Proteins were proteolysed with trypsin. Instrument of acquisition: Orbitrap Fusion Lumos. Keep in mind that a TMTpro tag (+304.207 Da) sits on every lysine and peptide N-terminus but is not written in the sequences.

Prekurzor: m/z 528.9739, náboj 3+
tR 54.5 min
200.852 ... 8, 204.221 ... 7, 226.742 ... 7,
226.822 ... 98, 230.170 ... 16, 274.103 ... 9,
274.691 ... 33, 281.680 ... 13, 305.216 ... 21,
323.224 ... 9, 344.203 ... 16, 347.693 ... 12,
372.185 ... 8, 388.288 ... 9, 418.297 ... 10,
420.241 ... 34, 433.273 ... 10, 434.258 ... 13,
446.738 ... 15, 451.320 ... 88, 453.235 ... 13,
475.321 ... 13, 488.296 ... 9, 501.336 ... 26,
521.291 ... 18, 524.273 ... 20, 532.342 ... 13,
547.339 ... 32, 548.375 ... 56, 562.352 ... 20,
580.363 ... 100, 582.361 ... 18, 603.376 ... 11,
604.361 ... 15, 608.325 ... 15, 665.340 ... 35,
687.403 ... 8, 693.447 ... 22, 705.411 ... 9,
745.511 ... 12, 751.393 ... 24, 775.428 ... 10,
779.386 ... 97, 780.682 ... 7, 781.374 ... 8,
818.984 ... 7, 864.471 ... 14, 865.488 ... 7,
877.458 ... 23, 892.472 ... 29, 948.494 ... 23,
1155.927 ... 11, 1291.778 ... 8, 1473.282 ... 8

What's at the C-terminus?
K, that is, lysine.

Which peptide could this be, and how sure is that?
1. N(+0.98)TSGNLIEK	99%

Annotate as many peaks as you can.
y2-H2O²⁺ at 281.680 | tag ion at 305.216 | internal-SGNL at 372.185 | b1 at 420.241 | y1 at 451.320 | b2 at 521.291 | y2-H2O at 562.352 | y2 at 580.363 | b3 at 608.325 | b4 at 665.340 | y3 at 693.447 | a5 at 751.393 | b5 at 779.386 | a6 at 864.471 | b6 at 892.472

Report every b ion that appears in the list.
b1, b2, b3, b4, b5 and b6.

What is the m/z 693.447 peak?
The m/z 693.447 peak is y3, meaning the last 3 residues (IEK), charge 1+.